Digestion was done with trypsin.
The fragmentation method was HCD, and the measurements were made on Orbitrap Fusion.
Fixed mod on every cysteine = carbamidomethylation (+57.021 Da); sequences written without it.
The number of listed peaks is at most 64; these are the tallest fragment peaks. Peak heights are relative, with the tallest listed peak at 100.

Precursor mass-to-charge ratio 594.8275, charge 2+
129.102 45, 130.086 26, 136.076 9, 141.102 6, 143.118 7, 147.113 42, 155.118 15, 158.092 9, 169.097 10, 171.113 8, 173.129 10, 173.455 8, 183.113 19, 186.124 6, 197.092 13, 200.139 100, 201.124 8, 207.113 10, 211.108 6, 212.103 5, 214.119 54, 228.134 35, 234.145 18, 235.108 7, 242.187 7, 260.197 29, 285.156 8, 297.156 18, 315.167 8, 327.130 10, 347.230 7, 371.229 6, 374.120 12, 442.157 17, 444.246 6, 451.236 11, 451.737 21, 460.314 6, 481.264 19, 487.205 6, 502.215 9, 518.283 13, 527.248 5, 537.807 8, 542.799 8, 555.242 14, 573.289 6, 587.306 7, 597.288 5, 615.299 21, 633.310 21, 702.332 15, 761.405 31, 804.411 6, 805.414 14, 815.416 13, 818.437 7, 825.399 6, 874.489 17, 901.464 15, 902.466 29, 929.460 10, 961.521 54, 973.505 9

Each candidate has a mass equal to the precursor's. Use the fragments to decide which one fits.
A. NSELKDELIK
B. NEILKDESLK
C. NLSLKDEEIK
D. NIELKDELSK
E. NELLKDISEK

C, sequence NLSLKDEEIK. Matches among the b and y ions: 4 for A, 5 for B, 12 for C, 7 for D and 2 for E.

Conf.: 0.99
Peak identities: 200.139 a(2), 961.521 y(8), 129.102 y(1)-H2O, 147.113 y(1), 228.134 b(2), 761.405 y(6), 260.197 y(2), 130.086 y(1)-NH3, 633.310 y(5), 615.299 y(5)-H2O, 481.264 y(8)^2+, 183.113 internal LS-H2O, 297.156 b(3)-H2O, 874.489 y(7), 518.283 y(4), 374.120 internal DEE, 173.129 internal LS-CO, 929.460 b(8), 502.215 internal KDEE, 315.167 b(3), 537.807 y(9)^2+, 201.124 internal LS, 242.187 y(2)-H2O, 444.246 internal SLKD, 211.108 b(2)-NH3, 487.205 internal DEEI, 371.229 y(3)-H2O
Further peaks fit a co-eluting peptide: VNAPNDDLISK (2+, m/z 593.31): 214.119 b(2), 234.145 y(2), 285.156 b(3), 347.230 y(3), 460.314 y(4), 804.411 y(7), 901.464 y(8)